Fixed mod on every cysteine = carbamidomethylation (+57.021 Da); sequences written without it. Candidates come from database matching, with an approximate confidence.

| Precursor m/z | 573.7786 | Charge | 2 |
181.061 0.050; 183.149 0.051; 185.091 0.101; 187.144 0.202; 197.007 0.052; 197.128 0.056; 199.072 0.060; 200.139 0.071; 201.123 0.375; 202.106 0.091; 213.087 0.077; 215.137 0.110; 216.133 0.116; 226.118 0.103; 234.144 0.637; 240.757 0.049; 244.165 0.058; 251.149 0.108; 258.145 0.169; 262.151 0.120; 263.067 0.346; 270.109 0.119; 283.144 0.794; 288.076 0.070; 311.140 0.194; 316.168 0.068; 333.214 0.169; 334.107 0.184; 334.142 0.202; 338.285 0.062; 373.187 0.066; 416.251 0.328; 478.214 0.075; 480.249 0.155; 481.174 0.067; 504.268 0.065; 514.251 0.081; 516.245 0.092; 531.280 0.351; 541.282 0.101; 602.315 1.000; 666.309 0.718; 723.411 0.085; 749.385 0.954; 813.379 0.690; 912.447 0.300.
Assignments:
y2 +SK 234.14
y3 +V 333.21
y4 +M(ox) 480.25
y6 +AD 666.31
y7 +F 813.38
y2-H2O 216.13
y4-CH4SO 416.25
y5-CH4SO 531.28
y6-CH4SO 602.32
y7-CH4SO 749.39
y8-CH4SO 912.45
b3-H2O 316.17
int. ADM(ox) 334.11
int. M(ox)VS 334.14
int. FADM(ox) 481.17
Sequence: GIYFADM(ox)VSK (secure, 99%)
Mods: oxidation on M7 | Molecular formula: C52H79N11O16S | Error: -0.0 ppm | Explained intensity: 59% | Backbone bonds with an ion: 5 of 9 | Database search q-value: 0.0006 | Taxon: Homo sapiens | Stretches of unproven order: G1-Y3, A5-D6, S9-K10

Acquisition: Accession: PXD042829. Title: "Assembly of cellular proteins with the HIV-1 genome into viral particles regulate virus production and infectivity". Derived from Homo sapiens. Recorded for this sample: strain: SupT1; material: Flag immunoprecipitate from cell lysate. Enzyme: trypsin. The instrument used was Q Exactive. The peak lists were processed by MaxQuant, which moves fragments of known charge to their 1+ m/z.